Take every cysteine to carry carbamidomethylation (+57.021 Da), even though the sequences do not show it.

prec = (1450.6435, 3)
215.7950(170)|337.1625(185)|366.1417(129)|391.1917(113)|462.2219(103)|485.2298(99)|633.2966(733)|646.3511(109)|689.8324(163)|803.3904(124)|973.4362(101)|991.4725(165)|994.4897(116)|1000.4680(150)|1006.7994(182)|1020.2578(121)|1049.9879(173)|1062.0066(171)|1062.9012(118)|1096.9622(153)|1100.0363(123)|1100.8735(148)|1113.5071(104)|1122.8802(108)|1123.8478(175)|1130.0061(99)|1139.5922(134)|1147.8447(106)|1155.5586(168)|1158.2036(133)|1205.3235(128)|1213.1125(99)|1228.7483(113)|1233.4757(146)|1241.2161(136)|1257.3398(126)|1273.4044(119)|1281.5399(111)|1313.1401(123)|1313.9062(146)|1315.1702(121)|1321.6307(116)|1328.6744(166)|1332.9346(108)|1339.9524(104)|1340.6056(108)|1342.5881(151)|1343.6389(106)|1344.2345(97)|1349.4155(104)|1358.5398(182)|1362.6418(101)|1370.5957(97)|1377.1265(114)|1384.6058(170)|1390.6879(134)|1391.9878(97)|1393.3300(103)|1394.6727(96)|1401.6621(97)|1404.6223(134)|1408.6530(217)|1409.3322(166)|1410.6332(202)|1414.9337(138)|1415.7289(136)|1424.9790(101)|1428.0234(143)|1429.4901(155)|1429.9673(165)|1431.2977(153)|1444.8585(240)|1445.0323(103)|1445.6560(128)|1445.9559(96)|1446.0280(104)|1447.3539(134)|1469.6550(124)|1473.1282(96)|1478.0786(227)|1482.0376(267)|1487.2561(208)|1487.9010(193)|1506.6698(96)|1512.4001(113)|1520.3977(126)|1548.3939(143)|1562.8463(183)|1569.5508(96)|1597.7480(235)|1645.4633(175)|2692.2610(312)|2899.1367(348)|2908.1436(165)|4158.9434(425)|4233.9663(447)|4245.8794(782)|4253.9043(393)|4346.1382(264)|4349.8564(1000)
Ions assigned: nothing assigned
Best match: unknown
Neutral mass: 4348.909 Da

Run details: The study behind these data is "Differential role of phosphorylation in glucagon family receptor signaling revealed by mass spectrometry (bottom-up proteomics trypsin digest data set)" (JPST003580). Material from Homo sapiens was analysed. Proteolytic enzyme: trypsin.